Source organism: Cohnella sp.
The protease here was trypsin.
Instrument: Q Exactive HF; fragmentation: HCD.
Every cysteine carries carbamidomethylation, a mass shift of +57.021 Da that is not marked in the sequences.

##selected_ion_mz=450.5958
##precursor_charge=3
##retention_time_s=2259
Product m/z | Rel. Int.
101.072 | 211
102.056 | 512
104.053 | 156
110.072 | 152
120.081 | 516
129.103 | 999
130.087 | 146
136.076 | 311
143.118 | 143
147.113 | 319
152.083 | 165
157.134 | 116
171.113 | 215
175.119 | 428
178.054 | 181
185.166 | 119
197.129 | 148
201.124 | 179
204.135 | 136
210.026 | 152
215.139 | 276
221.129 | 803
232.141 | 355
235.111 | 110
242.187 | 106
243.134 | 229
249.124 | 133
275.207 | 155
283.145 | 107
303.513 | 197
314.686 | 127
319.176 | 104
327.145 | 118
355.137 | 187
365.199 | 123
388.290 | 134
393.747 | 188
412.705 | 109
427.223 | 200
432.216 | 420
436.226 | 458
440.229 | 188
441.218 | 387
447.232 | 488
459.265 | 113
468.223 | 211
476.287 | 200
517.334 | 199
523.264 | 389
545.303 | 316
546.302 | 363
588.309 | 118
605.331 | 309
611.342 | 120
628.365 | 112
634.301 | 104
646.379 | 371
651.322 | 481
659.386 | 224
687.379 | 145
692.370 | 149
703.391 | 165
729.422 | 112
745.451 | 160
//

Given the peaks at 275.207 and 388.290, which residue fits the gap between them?
Difference 113.083, in line with leucine or isoleucine (L/I) (residue mass 113.084).

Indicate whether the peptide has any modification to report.
No modifications to list.

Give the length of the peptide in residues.
A total of 11 residues.

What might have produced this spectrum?
KYALEVEELKK (99%)

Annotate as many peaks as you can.
- y1, 147.113
- y2, 275.207
- y3, 388.290
- y4, 517.334
- y5, 646.379
- y6, 745.451
- y10^2, 611.342
- b4, 476.287
- b5, 605.331
- y1-18, 129.103
- y1-17, 130.087
- y5-18, 628.365
- y5-18^2, 314.686
- b4-17, 459.265
- b5-17, 588.309
- b6-17, 687.379
- imm E, 102.056
- imm Y, 136.076